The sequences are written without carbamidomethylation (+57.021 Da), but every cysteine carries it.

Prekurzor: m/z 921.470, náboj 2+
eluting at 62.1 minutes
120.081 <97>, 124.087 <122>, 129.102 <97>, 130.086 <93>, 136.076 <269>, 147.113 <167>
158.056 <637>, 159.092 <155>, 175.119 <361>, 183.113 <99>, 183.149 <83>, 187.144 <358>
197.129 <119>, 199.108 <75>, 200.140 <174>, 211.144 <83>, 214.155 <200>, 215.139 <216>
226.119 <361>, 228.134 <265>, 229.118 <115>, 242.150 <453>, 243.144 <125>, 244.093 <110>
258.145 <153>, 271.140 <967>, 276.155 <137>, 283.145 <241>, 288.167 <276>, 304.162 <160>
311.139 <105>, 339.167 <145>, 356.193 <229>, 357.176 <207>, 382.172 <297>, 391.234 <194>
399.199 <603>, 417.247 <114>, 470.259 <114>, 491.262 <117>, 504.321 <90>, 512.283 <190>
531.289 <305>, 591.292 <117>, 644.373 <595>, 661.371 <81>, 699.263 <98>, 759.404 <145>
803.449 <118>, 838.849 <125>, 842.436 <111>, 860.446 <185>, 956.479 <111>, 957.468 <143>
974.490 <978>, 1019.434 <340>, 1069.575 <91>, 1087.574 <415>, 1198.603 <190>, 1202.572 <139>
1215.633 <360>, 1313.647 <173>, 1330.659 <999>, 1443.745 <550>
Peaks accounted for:
- b1, 158.056
- y1, 175.119
- IN-CO internal, 200.140
- LQ-CO internal, 214.155
- IN internal, 228.134
- ID internal, 229.118
- LQ internal, 242.150
- a2, 243.144
- DQ internal, 244.093
- b2, 271.140
- y2, 304.162
- QIN internal, 356.193
- QID internal, 357.176
- b3-NH3, 382.172
- b3, 399.199
- y3, 417.247
- LQID internal, 470.259
- b4, 512.283
- y4, 531.289
- y5, 644.373
- y6, 759.404
- y7-H2O, 842.436
- y7, 860.446
- y8-H2O, 956.479
- y8-NH3, 957.468
- y8, 974.490
- y9, 1087.574
- y10-NH3, 1198.603
- y10, 1215.633
- y11, 1330.659
- y12, 1443.745
Top hit: (carb)-NLQIDQINTDLNLER (very strong)
Modified residues: carbamylation on the N-terminus; Calculated monoisotopic mass: 1840.9279 Da; Matched intensity: 67%; Backbone bonds with an ion: 14 of 14; Source protein: Myosin-9 (MYH9, P35579); Protein's organism: Homo sapiens; Residues whose order the peaks leave open: none

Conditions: Organism: Homo sapiens. Fragmentation = HCD.